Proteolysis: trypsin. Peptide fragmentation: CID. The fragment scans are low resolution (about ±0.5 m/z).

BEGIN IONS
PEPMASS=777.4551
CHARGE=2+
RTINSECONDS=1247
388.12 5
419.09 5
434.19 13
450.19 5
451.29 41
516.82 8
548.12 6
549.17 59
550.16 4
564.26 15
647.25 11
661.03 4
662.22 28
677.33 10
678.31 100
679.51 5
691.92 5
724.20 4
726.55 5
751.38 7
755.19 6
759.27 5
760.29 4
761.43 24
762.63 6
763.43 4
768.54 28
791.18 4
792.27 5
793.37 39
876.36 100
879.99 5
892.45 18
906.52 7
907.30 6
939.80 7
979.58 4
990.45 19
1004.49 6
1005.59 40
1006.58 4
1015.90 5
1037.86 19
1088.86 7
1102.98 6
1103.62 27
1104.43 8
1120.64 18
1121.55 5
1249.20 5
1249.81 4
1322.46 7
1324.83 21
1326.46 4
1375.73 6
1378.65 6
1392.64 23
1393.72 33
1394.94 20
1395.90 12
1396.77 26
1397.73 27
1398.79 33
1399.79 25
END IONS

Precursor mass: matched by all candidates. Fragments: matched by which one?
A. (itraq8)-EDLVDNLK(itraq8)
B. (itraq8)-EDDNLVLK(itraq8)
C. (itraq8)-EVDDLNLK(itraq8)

The answer is A. Match counts for b and y ions: 14 for A, 8 for B and 11 for C.

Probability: 0.99
Assigned peaks: 434.19 -> b1, 451.29 -> y1, 549.17 -> b2, 550.16 -> b2 isotope, 564.26 -> y2, 662.22 -> b3, 678.31 -> y3, 761.43 -> b4, 762.63 -> b4 isotope, 768.54 -> precursor-H2O++, 793.37 -> y4, 876.36 -> b5, 892.45 -> y5, 990.45 -> b6, 1005.59 -> y6, 1006.58 -> y6 isotope, 1103.62 -> b7 or y7-NH3, 1120.64 -> y7, 1121.55 -> y7 isotope